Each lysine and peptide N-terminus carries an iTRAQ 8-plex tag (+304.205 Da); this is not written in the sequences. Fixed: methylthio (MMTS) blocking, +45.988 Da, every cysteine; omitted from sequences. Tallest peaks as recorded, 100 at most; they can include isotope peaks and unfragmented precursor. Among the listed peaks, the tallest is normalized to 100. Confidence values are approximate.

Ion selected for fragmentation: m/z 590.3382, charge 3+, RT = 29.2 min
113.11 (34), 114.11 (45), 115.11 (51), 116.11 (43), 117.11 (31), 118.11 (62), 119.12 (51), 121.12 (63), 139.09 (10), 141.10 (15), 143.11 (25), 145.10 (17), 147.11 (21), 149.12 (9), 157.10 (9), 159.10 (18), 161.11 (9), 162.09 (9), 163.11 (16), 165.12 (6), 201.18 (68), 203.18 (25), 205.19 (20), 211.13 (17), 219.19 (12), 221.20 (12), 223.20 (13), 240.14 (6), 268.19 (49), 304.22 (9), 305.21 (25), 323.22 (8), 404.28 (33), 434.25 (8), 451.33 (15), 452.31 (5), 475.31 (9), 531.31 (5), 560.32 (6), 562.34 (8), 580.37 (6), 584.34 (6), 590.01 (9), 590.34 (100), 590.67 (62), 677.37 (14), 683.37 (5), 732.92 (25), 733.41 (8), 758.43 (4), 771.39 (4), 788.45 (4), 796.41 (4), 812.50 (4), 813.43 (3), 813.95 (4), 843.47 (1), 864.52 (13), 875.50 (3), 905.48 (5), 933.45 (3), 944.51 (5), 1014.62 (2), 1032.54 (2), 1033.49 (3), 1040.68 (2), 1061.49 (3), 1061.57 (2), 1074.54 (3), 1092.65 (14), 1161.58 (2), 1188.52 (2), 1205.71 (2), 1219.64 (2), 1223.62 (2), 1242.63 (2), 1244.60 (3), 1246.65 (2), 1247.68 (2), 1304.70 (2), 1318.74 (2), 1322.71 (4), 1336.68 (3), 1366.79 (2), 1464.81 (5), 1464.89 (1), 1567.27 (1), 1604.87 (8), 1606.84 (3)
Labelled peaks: 113.11 is reporter ion; 114.11 is reporter ion; 115.11 is reporter ion; 116.11 is reporter ion; 117.11 is reporter ion; 118.11 is reporter ion; 119.12 is reporter ion; 121.12 is reporter ion; 305.21 is tag ion; 404.28 is b(1); 475.31 is b(2); 562.34 is b(3); 580.37 is y(2); 584.34 is parent-H2O+++; 677.37 is b(4); 683.37 is y(9)++; 864.52 is y(4); 905.48 is b(6); 1061.57 is b(7); 1092.65 is y(6)
Proposed sequence: VASDLDRQEK, very likely
Elemental formula: C61[13C]14H129N21[15N]2O25
Monoisotopic mass: 1767.9940 Da
Matched intensity: 41%
Bonds covered: 7 of 9
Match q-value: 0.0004
Source protein: Periplakin (PPL, O60437)
Protein positions: 514-523
Measured neutral mass: 1767.993 Da
Order not shown by the fragments: L5-D6, E9-K10

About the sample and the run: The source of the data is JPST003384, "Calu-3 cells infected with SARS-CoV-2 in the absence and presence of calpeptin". Sample from Homo sapiens. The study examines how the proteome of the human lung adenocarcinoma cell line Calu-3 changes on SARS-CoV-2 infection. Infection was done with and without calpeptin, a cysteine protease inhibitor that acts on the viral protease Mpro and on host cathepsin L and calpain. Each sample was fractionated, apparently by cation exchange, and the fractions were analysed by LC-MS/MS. Digestion was done with trypsin. The data come from TripleTOF 5600.